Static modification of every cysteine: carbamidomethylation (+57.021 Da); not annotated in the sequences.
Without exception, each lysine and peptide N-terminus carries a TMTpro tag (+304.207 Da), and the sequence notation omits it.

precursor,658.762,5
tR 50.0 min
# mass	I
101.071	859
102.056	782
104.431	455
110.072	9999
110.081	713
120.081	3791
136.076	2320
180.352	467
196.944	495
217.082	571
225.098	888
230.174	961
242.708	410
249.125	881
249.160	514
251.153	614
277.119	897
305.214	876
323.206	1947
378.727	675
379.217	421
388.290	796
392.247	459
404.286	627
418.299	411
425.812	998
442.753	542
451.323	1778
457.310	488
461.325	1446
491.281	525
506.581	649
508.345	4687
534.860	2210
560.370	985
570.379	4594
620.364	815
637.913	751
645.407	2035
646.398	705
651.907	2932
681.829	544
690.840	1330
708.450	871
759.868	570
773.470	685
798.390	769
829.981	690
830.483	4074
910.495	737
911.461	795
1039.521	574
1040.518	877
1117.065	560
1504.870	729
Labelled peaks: [(101.071, "immonium Q"), (102.056, "immonium E"), (110.072, "immonium H"), (120.081, "immonium F"), (136.076, "immonium Y"), (217.082, "internal SE"), (225.098, "internal HS"), (249.125, "internal EF-CO"), (251.153, "internal LH"), (277.119, "internal EF"), (305.214, "intact tag"), (323.206, "y3++"), (378.727, "y4-NH3++"), (425.812, "b2++"), (442.753, "y5-H2O++"), (451.323, "y1"), (461.325, "b3++"), (506.581, "y10+++"), (508.345, "y2"), (534.860, "b4++"), (570.379, "b5++"), (645.407, "y3"), (651.907, "b6++"), (681.829, "y9-H2O++"), (690.840, "y9++"), (708.450, "b7++"), (773.470, "y4"), (830.483, "b9++")]
Ranking:
1. KLAFAYLEDLHSEFDEQHGK (0.99)
PTMs: only the fixed ones; Elemental formula: C132[13C]21H232N30[15N]6O43; Calculated monoisotopic mass: 3288.7601 Da; Explained intensity: 76%; Bond coverage: 13 of 19; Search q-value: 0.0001; Species: Mus musculus; Precursor neutral mass: 3288.774 Da; Residues whose order the peaks leave open: K1-L2, E8-D9, S12-E16

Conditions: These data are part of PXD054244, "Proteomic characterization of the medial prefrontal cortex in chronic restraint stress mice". Origin (species): Mus musculus. Conditions of this sample: material: medial prefrontal cortex. Digestion of the proteins employed trypsin. Spectra from Orbitrap Fusion Lumos.